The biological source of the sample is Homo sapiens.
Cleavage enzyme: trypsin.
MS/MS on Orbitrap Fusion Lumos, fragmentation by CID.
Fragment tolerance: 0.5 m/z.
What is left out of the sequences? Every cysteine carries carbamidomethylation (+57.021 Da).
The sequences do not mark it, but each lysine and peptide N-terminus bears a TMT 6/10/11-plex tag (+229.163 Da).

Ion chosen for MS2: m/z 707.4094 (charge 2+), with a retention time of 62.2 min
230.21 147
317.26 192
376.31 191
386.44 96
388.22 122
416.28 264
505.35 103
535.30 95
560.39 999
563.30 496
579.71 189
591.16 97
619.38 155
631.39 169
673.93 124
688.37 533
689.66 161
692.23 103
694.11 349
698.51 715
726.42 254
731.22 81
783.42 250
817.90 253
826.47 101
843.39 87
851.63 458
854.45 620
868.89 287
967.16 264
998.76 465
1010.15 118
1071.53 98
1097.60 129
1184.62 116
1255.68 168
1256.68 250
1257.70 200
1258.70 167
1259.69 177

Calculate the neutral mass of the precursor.
In daltons, 1412.804, from (m/z − 1.00728) × 2.

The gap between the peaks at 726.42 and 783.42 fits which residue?
Observed 57.00, residue mass 57.02, matched to glycine (G).

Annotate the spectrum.
317.26  b1+
376.31  y1+
388.22  a2+
416.28  b2+
535.30  a3+
560.39  y3+
563.30  b3+
631.39  y4+
688.37  y5+
698.51  parent-H2O++
726.42  b4+
783.42  b5+
826.47  a6+
851.63  y6+
854.45  b6+
998.76  y7+
1097.60  y8+

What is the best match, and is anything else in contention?
SVFYGAPSK
P(correct): 99%

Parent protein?
Complement C4-A (C4A, P0C0L4), residues 1567 to 1575 (other genes whose proteins hold it: 1).